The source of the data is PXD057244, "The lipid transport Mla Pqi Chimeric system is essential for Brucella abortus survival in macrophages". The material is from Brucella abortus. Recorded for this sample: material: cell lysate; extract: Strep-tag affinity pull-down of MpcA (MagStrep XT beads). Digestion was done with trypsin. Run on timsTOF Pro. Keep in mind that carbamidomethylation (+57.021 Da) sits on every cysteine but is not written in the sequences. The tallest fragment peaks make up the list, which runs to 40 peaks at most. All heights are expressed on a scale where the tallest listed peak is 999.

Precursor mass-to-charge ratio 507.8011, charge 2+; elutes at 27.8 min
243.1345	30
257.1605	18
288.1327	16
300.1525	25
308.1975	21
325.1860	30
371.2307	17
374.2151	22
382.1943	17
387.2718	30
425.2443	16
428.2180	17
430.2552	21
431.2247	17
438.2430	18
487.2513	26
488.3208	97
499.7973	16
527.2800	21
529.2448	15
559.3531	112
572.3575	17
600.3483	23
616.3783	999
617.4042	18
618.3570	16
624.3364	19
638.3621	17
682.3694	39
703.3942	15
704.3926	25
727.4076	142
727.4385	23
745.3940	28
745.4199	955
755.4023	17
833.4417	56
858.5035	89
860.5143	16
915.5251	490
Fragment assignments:
243.13: internal-IE
257.16: y2-NH3
300.15: internal-GIE
387.27: y3
488.32: y4
527.28: b6
559.35: y5
616.38: y6
727.41: y7-H2O
745.42: y7
858.50: y8
915.53: y9
Rank 1: VGIEGATIVR - 0.99
Elemental formula: C44H79N13O14 | Explained intensity: 83% | Backbone bonds with an ion: 7 of 9 | Protein match: Transcriptional regulator, MarR family (BruAb2_0471, Q578P1) | Protein positions: 59-68 | Protein's organism: Brucella abortus | Precursor neutral mass: 1013.588 Da